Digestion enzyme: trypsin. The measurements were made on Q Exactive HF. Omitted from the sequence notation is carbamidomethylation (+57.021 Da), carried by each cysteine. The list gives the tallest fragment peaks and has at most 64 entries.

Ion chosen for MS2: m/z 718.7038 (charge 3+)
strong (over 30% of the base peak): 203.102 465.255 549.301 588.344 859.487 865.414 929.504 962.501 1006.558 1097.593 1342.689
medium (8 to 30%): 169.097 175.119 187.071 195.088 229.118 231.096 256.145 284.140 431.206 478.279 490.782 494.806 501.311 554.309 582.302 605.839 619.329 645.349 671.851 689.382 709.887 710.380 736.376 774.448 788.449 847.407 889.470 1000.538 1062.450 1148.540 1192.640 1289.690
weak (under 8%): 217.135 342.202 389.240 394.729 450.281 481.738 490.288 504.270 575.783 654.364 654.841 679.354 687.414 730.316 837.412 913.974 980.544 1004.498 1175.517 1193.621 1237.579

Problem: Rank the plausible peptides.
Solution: HGLGIGGSGEPWFAVGKDLEK, firm

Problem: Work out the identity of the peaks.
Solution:
- 195.088: b2
- 389.240: y3
- 394.729: y7²⁺
- 431.206: int(PWF)
- 450.281: a5
- 478.279: b5
- 481.738: b11²⁺
- 504.270: y4
- 645.349: y11²⁺
- 679.354: b8
- 689.382: y6
- 736.376: b9
- 788.449: y7
- 847.407: b10-H2O
- 859.487: y8
- 865.414: b10
- 1004.498: b20²⁺
- 1006.558: y9
- 1148.540: b12
- 1192.640: y10
- 1289.690: y11

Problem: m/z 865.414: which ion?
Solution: The annotation at m/z 865.414 is b10, which stands for the first 10 residues (HGLGIGGSGE), charge 1+.

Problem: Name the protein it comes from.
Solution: tRNA-specific 2-thiouridylase MnmA (mnmA, A0ABM5LZ82), residues 245 to 265.

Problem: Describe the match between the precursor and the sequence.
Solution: The computed m/z is 718.7041; the error is therefore -0.5 ppm.

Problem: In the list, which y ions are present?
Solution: y3, y4, y6, y7, y8, y9, y10 and y11.